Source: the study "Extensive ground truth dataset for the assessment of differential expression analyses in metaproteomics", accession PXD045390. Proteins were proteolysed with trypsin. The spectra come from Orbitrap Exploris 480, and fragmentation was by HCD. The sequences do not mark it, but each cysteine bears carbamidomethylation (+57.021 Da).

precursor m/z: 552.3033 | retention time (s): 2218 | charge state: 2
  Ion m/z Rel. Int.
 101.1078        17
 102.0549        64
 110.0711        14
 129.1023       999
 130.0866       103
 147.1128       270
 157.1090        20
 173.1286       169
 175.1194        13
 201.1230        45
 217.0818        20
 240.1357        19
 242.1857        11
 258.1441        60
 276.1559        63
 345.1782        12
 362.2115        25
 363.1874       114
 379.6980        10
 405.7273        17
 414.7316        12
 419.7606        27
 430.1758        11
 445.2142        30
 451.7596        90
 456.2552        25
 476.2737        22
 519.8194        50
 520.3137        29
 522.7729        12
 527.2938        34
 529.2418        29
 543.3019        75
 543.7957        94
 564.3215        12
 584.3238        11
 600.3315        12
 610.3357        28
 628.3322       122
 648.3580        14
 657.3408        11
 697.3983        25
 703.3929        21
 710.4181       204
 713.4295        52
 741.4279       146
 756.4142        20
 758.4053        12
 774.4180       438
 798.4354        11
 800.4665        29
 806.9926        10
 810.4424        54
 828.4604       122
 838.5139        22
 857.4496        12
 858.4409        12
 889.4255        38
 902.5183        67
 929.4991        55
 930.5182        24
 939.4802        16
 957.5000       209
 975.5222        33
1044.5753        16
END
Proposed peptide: RAVEATLSEK
ID confidence: 0.99
PTMs: none
Chemical formula: C46H82N14O17
Mass error: -5.6 ppm
Intensity explained: 64%
Backbone bonds with an ion: 6 of 9
Source protein: ATP synthase subunit b 2 (atpF2, Q1MKT0)
Protein positions: 143-152
Organism: Rhizobium johnstonii
Measured neutral mass: 1102.592 Da
Order not shown by the fragments: R1-E4
Assignments: 101.1078 = imm. K, 102.0549 = imm. E, 129.1023 = y1-H2O+, 130.0866 = y1-NH3+, 147.1128 = y1+, 258.1441 = y2-H2O+, 276.1559 = y2+, 345.1782 = y3-H2O+, 362.2115 = b7-H2O++, 363.1874 = y3+, 405.7273 = b8-H2O++, 414.7316 = b8++, 456.2552 = b4+, 476.2737 = y4+, 527.2938 = b5+, 543.3019 = prec-H2O++, 543.7957 = prec-NH3++, 610.3357 = b6-H2O+, 628.3322 = b6+, 648.3580 = y6+, 713.4295 = a7+, 741.4279 = b7+, 800.4665 = a8+, 810.4424 = b8-H2O+, 828.4604 = b8+, 929.4991 = y9-H2O+, 939.4802 = b9-H2O+, 957.5000 = b9+